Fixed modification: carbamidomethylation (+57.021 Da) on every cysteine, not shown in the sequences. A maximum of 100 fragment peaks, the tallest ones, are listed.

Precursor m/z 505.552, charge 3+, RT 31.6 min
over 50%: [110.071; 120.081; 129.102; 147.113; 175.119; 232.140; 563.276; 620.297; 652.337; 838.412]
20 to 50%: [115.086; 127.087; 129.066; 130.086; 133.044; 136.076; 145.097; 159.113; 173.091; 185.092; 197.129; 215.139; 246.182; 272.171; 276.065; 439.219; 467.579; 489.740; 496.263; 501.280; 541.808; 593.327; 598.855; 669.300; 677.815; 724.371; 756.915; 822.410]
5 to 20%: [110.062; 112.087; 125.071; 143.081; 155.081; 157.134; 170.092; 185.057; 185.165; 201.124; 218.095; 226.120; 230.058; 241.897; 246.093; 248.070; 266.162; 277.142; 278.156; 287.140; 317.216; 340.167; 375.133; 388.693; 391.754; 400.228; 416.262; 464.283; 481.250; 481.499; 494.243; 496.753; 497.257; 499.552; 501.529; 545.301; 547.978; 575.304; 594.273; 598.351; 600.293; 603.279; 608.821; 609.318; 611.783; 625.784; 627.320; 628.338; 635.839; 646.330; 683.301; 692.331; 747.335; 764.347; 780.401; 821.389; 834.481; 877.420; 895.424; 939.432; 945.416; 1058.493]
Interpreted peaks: 175.119 -> y1, 232.140 -> y2, 388.693 -> y6(2+), 877.420 -> y7, 439.219 -> y7(2+), 489.740 -> y8(2+), 563.276 -> y9(2+), 620.297 -> y10(2+), 677.815 -> y11(2+), 276.065 -> b2, 611.783 -> y10-NH3(2+), 669.300 -> y11-NH3(2+), 133.044 -> a1, 248.070 -> a2, 499.552 -> prec-H2O(3+), 112.087 -> imm R-NH3, 120.081 -> imm F
Possible sequences:
- CDNFTTSWRDGR 99%
Molecular formula: C62H91N21O22S
Share of listed intensity explained: 24%
Bond coverage: 8 of 11
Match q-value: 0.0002
Precursor neutral mass: 1513.634 Da
Order taken from the database: S7-D10

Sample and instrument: Organisms in this study: Homo sapiens and Mus musculus. Recorded for this sample: strain: C57BL/6; material: cerebellum; genotype: Sacs knockout; extract: whole tissue lysate (8 M urea); method: Orbitrap Exploris 480. Digestion of the proteins employed trypsin. Fragmentation: HCD.